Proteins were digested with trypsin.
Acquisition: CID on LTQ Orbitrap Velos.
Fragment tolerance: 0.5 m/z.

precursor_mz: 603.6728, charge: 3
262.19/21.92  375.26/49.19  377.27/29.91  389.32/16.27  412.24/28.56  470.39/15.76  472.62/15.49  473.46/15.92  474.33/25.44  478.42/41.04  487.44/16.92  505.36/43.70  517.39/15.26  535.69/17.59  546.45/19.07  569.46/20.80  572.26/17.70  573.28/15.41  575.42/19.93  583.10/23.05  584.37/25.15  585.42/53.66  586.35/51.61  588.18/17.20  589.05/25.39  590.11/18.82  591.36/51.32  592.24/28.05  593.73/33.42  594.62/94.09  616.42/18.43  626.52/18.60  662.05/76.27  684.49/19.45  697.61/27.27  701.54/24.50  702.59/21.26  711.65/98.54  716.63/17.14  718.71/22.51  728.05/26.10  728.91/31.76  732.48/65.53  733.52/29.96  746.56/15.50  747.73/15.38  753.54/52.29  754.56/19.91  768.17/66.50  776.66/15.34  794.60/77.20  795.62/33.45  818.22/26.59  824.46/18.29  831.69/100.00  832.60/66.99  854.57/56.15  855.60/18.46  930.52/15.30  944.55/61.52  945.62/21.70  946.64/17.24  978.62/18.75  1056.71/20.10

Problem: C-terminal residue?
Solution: Lysine (K)

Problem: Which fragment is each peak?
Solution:
y_4 487.44
y_5 +E 616.42
y_6 +H 753.54
y_6^2+ 377.27
y_7 +A 824.46
y_8^2+ +M 478.42
y_9^2+ +D 535.69
y_14^2+ 776.66
b_4 470.39
b_5 +V 569.46
b_6 +G 626.52
b_8 +LD 854.57
b_10 +MA 1056.71
b_12^2+ +HE 662.05
b_13^2+ +V 711.65
b_14^2+ +L 768.17
y_6 13C 754.56
b_8 13C 855.60

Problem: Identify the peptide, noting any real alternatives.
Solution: RTIVVGLDMAHEVLQK
Probability: 99%

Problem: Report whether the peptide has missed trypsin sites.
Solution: 1; cleavage was missed after R1.